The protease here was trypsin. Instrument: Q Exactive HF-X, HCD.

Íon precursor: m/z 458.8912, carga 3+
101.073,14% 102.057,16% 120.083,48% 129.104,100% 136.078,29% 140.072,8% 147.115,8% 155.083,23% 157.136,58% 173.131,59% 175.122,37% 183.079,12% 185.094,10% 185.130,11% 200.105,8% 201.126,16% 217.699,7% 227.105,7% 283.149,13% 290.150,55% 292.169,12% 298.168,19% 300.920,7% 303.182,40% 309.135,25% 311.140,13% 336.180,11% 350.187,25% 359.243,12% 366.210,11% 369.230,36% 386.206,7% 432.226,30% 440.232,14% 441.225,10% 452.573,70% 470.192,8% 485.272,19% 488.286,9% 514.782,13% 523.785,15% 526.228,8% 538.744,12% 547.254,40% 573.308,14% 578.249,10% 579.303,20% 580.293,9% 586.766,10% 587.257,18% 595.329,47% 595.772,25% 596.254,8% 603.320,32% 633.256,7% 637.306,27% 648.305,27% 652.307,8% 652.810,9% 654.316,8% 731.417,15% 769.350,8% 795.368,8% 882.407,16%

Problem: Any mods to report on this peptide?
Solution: Affirmative: carbamidomethylation on H4.

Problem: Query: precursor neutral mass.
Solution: First m/z − 1.00728, then × 3: 1373.652 Da.

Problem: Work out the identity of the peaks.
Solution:
ion	m/z
a2	157.136
immonium F	120.083
y4	547.254
y2	303.182
y1	175.122
y3	432.226
y5	648.305
y9^2	595.772
y9-NH3^2	587.257
y7	882.407
immonium E	102.057
immonium Q	101.073
y8^2	538.744
b2	185.130
y9-H2O^2	586.766
y10^2+i	652.810
b5	580.293
y6	795.368
y10^2	652.307

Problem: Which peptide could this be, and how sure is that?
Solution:
- ALNH(+57.02)SFTDEQR (high)

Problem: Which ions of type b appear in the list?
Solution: b2 and b5.

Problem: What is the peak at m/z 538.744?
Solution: At m/z 538.744 the ion is y8^2, which denotes the last 8 residues (HSFTDEQR), charge 2+.

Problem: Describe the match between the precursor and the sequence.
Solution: The error is +14.1 ppm relative to the theoretical m/z of 458.8847.